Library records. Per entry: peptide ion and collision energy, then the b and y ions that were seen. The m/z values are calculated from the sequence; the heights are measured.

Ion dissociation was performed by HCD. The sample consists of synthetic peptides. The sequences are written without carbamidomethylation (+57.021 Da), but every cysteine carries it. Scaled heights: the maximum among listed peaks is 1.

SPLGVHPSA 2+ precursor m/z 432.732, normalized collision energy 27
177.087,0.030 y2
185.092,0.510 b2
274.140,0.450 y3
296.166,0.010 b6++
298.176,0.130 b3
340.690,0.070 y7++
344.692,0.090 b7++
355.198,0.060 b4
388.208,0.100 b8++
389.216,1.000 y8++
411.199,0.120 y4
454.266,0.040 b5
510.267,0.070 y5
567.289,0.830 y6
591.325,0.150 b6
680.373,0.830 y7
777.425,0.070 y8

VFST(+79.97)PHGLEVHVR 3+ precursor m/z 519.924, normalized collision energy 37
175.119,0.210 y1
206.127,0.020 y3++
247.144,0.090 b2
255.661,0.020 y4++
274.187,0.080 y2
405.235,0.020 y7++
411.246,0.110 y3
473.764,0.360 y8++
510.315,0.160 y4
522.291,0.340 y9++
639.357,0.150 y5
729.848,0.030 y12++
752.441,0.140 y6
809.463,1.000 y7
946.522,0.320 y8
1043.574,0.110 y9

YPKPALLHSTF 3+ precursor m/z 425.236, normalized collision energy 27
166.086,1.000 y1
261.123,0.110 b2
267.134,0.100 y2
279.158,0.030 b5++
389.218,0.100 b3
443.245,0.200 y8++
460.771,0.180 b8++
491.225,0.140 y4
504.287,0.220 b9++
507.293,0.110 y9++
554.811,0.150 b10++
555.819,0.490 y10++
557.308,0.160 b5
604.309,0.170 y5
670.392,0.090 b6
717.393,0.060 y6
783.476,0.140 b7
885.483,0.730 y8

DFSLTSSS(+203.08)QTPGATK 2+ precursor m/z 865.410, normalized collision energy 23
147.113,0.030 y1
248.160,0.170 y2
263.103,0.140 b2
350.135,0.300 b3
463.219,0.140 b4
473.272,1.000 y5
564.266,0.250 b5
574.320,0.220 y6
651.298,0.050 b6
738.330,0.030 b7
992.490,0.120 y8
1079.521,0.130 y9
1166.554,0.320 y10
1267.601,0.360 y11

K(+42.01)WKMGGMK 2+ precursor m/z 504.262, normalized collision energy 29
147.113,0.560 y1
278.153,0.080 y2
335.175,0.070 y3
357.192,0.260 b2
392.196,0.240 y4
419.209,0.020 y7++
485.287,0.030 b3
523.237,0.540 y5
616.328,0.060 b4
651.332,1.000 y6
730.370,0.190 b6
837.411,0.530 y7
861.411,0.300 b7

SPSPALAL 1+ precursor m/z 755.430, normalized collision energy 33
132.102,0.020 y1
185.092,0.640 b2
203.139,0.110 y2
272.124,0.380 b3
316.223,0.160 y3
369.177,0.110 b4
387.260,0.040 y4
440.214,0.750 b5
484.313,1.000 y5
553.298,0.570 b6
571.345,0.060 y6
624.335,0.320 b7
668.398,0.050 y7

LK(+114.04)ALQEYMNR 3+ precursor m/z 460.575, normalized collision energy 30
175.119,0.190 y1
210.605,0.010 y3++
270.679,0.060 b4++
289.162,0.370 y2
292.136,0.080 y4++
334.708,0.050 b5++
356.229,0.120 b2
420.202,1.000 y3
427.266,0.330 b3
540.350,0.350 b4
583.266,0.960 y4
633.817,0.020 y9++
668.409,0.150 b5
712.308,0.740 y5
797.452,0.150 b6
840.367,0.060 y6
960.515,0.020 b7
1024.488,0.020 y8

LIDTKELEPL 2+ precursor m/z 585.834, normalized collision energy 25
132.102,0.050 y1
227.175,0.190 b2
229.155,1.000 y2
342.202,0.040 b3
358.197,0.030 y3
443.250,0.030 b4
520.287,0.070 b9++
700.388,0.040 b6
728.419,0.030 y6
829.467,0.080 y7
942.514,0.640 b8
944.494,0.540 y8
1057.578,0.040 y9

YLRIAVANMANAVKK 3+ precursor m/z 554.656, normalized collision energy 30
147.113,0.550 y1
275.208,0.280 y2
309.192,0.130 b5++
315.700,0.070 y6++
358.726,0.100 b6++
374.276,0.120 y3
381.221,0.160 y7++
394.245,0.070 b7++
433.256,0.060 b3
438.242,0.160 y8++
445.313,0.140 y4
451.266,0.200 b8++
473.761,0.160 y9++
559.356,0.530 y5
617.377,0.520 b5
630.393,1.000 y6
644.845,0.140 b12++
716.445,0.730 b6
761.434,0.420 y7
787.482,0.620 b7
875.477,0.240 y8
901.525,0.720 b8
946.514,0.150 y9